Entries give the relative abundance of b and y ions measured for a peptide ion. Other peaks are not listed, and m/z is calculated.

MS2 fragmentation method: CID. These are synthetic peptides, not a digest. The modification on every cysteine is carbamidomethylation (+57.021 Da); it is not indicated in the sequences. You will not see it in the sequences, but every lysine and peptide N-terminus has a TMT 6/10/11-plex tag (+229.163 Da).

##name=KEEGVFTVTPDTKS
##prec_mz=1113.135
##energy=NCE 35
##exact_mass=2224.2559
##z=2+
463.308;8 (y2)
564.355;100 (y3)
587.428;22 (b1)
625.363;3 (b7 2+)
662.372;3 (y10 2+)
674.897;2 (b8 2+)
679.382;7 (y4)
690.882;1 (y11 2+)
716.471;32 (b2)
725.421;5 (b9 2+)
776.435;100 (y5)
819.925;1 (y13 2+)
831.461;8 (b11 2+)
845.513;39 (b3)
877.483;60 (y6)
902.535;19 (b4)
976.551;17 (y7)
1001.603;46 (b5)
1060.614;51 (b13 2+)
1077.599;24 (y8)
1148.672;33 (b6)
1224.667;34 (y9)
1249.719;29 (b7)
1323.736;5 (y10)
1348.788;53 (b8)
1380.757;30 (y11)
1449.835;57 (b9)
1509.800;12 (y12)
1638.842;12 (y13)
1661.915;84 (b11)
1762.963;6 (b12)
$$$$

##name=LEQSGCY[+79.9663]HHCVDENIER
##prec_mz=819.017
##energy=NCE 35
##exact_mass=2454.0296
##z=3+
304.162;3 (y2)
330.669;2 (y5 2+)
343.254;12 (b1)
388.183;2 (y6 2+)
417.246;7 (y3)
472.297;20 (b2)
517.732;2 (y8 2+)
531.289;19 (y4)
586.262;54 (y9 2+)
600.355;20 (b3)
642.768;31 (b8 2+)
654.791;13 (y10 2+)
660.331;73 (y5)
687.387;15 (b4)
711.297;42 (b9 2+)
744.409;25 (b5)
775.358;51 (y6)
776.306;43 (y11 2+)
791.312;30 (b10 2+)
840.847;7 (b11 2+)
856.321;5 (y12 2+)
874.427;34 (y7)
884.832;8 (y13 2+)
898.360;100 (b12 2+)
904.440;12 (b6)
928.348;20 (y14 2+)
962.881;18 (b13 2+)
1019.903;9 (b14 2+)
1034.457;78 (y8)
1056.899;8 (y16 2+)
1076.445;7 (b15 2+)
1140.966;56 (b16 2+)
1147.469;21 (b7)
1171.516;37 (y9)
1284.528;32 (b8)
1308.575;6 (y10)
1795.713;1 (b12)
$$$$

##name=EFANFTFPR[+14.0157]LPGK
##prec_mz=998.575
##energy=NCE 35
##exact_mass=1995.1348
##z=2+
359.213;26 (b1)
376.276;15 (y1)
433.297;6 (y2)
455.805;2 (y6 2+)
506.281;24 (b2)
529.340;10 (y7 2+)
530.350;59 (y3)
577.318;24 (b3)
579.863;2 (y8 2+)
643.434;34 (y4)
653.398;10 (y9 2+)
677.361;14 (b9 2+)
691.361;46 (b4)
710.419;7 (y10 2+)
733.903;9 (b10 2+)
745.938;6 (y11 2+)
782.430;5 (b11 2+)
810.940;29 (b12 2+)
813.551;7 (y5)
819.472;100 (y12 2+)
838.430;49 (b5)
910.604;86 (y6)
939.477;61 (b6)
1057.672;36 (y7)
1086.546;59 (b7)
1158.720;40 (y8)
1183.599;2 (b8)
1305.788;31 (y9)
1353.715;10 (b9)
1419.831;33 (y10)
1466.799;21 (b10)
1490.868;26 (y11)
1563.852;1 (b11)
1620.874;8 (b12)
1637.937;26 (y12)
$$$$